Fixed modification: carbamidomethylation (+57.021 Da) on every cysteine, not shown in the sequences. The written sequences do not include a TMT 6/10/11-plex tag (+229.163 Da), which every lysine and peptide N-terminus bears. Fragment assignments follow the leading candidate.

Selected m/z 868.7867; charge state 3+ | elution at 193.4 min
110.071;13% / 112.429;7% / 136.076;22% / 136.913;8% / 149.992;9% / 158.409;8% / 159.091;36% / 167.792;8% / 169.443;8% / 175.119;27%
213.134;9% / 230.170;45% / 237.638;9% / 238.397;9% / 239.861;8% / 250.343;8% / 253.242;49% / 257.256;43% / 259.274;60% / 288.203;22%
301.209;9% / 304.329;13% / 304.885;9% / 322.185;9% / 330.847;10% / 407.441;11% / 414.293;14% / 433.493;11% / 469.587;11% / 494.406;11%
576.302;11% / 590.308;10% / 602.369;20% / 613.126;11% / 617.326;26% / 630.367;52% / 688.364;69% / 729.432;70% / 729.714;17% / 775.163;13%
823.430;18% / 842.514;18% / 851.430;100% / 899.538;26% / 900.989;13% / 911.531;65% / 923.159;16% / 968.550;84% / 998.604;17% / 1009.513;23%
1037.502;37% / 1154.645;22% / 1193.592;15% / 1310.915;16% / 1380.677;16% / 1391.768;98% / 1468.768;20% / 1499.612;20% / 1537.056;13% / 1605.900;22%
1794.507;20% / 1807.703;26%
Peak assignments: 851.430 b5, 968.550 y9, 688.364 b4, 911.531 y8, 230.170 tag ion, 1037.502 b6, 159.091 imm. W, 175.119 y1, 617.326 b3, 1009.513 a6, 136.076 imm. Y, 1154.645 y11, 288.203 y2, 1468.768 y14, 823.430 a5, 1193.592 b8
Assignment: LCNAYWVGQESVGPNIEGLIR
Estimated confidence: 99%
Runners-up: nothing close
PTMs: only the fixed ones
Elemental formula: C113[13C]4H183N30[15N]O34S
Calculated monoisotopic mass: 2603.3369 Da
Matched intensity: 41%
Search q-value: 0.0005
Species: Mytilus galloprovincialis
Measured neutral mass: 2603.338 Da
Order not shown by the fragments: L1-N3, Q9-E10, S11-V12, P14-L19
Looks chimeric with: ALSEVIGVTLPYDKLEEIR (3+, m/z 868.51): 414.293 b2, 630.367 b4, 729.432 b5, 842.514 b6, 899.538 b7, 998.604 b8, 1391.768 y9, 1605.900 y11

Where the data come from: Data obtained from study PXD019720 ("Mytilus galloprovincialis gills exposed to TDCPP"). Sample from Mytilus galloprovincialis. Proteins were proteolysed with trypsin. MS used: LTQ Orbitrap Elite.